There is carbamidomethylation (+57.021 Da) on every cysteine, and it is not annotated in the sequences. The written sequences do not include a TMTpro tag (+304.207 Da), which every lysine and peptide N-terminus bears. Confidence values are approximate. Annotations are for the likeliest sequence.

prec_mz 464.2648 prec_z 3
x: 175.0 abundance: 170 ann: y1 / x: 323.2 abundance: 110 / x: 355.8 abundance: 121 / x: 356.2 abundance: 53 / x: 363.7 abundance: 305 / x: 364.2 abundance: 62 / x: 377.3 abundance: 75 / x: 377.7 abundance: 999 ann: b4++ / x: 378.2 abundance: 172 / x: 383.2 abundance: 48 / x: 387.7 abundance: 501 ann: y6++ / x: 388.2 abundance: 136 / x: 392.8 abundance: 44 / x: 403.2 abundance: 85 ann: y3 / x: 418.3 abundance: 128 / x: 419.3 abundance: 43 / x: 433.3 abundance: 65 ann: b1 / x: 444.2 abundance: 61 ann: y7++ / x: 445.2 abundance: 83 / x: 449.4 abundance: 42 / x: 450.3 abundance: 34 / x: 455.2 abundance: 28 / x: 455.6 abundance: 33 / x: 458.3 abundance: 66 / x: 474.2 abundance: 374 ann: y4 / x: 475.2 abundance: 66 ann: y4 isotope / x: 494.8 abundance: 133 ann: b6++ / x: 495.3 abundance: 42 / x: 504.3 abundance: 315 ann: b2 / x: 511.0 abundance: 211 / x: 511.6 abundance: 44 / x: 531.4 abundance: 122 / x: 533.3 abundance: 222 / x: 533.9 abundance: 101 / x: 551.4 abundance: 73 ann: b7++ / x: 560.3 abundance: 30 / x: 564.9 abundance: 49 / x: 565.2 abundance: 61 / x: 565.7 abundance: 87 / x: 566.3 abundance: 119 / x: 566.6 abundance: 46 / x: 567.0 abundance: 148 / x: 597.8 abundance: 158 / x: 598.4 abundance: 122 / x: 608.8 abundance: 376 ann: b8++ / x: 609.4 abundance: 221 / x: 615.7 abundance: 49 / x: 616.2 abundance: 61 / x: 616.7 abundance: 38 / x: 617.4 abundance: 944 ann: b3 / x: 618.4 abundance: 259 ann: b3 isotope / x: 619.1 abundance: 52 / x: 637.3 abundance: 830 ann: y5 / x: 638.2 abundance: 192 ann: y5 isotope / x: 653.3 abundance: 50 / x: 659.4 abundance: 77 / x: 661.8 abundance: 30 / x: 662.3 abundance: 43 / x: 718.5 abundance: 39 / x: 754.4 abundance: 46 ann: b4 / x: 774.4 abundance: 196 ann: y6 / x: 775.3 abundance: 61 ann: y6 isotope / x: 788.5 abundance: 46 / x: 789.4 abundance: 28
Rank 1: QALHYAIDR
Match confidence: 99%
Formula: C56[13C]7H100N16[15N]2O17
Calculated mass: 1389.7689 Da
Precursor mass error: +2.6 ppm
Share of listed intensity explained: 60%
Backbone bonds with an ion: 8 of 8
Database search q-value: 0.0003
Protein match: ABC-type dipeptide transport system, periplasmic component (KY5_2634, A0A291Q7R3)
Location: 323-331
Measured neutral mass: 1389.773 Da
Order not shown by the fragments: none

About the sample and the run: Sample species: Streptomyces formicae. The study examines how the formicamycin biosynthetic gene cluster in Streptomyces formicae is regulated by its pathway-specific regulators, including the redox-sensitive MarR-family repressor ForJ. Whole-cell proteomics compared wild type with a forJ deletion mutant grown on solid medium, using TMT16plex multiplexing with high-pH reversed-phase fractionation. The sample: material: whole-cell biomass; medium: SFM agar; time: 5 days growth. Peptides were produced with trypsin as the protease. The fragmentation method was CID, and the measurements were made on Orbitrap Eclipse. Expect fragment mass errors of up to 0.5 m/z.